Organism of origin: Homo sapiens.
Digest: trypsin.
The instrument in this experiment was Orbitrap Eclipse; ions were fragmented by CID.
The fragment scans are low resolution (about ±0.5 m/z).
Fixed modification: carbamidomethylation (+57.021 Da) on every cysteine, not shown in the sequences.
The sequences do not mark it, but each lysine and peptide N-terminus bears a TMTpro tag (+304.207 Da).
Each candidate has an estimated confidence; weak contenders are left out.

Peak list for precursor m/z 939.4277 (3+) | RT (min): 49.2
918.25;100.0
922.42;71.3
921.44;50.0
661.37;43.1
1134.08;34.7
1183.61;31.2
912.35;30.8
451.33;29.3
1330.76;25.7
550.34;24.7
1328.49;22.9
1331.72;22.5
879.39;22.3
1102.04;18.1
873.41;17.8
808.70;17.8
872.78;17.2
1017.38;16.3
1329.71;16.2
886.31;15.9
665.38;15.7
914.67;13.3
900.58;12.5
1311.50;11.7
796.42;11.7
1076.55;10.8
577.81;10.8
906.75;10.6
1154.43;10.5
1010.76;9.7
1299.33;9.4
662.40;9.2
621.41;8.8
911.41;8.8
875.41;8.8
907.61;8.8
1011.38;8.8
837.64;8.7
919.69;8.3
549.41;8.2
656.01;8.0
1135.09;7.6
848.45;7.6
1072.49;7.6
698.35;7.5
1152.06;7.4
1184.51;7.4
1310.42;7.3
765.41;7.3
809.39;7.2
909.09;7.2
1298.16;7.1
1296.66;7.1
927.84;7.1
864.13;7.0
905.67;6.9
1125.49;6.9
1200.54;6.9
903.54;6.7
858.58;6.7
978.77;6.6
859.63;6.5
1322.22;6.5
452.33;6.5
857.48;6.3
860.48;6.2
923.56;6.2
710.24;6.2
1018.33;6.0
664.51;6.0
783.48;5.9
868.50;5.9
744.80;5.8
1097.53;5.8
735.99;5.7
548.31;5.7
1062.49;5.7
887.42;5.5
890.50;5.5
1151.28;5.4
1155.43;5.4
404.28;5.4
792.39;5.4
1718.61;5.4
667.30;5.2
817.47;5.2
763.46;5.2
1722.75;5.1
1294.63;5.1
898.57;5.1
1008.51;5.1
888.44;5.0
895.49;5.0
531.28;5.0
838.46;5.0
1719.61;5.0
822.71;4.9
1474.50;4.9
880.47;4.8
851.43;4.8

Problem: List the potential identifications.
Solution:
1. TYEGMMHSSCQQEM[Oxidation]MDVK (95%)

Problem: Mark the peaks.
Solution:
451.33	y1
452.33	y1 13C
550.34	y2
577.81	b7^2
621.41	b8^2
665.38	y3
698.35	b3
796.42	y4
808.70	b11^2
872.78	b12^2
886.31	b5
887.42	b5 13C
900.58	y12^2
1010.76	b14^2
1017.38	b6
1018.33	b6 13C
1072.49	y6
1076.55	b15^2
1134.08	b16^2
1154.43	b7
1155.43	b7 13C
1183.61	b17^2
1200.54	y7
1311.50	y8-17
1328.49	b9

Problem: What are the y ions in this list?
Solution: y1, y2, y3, y4, y6, y7 and y12.

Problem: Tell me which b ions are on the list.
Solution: b3, b5, b6, b7, b8, b9, b11, b12, b14, b15, b16 and b17.

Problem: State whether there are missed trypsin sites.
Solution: No, none.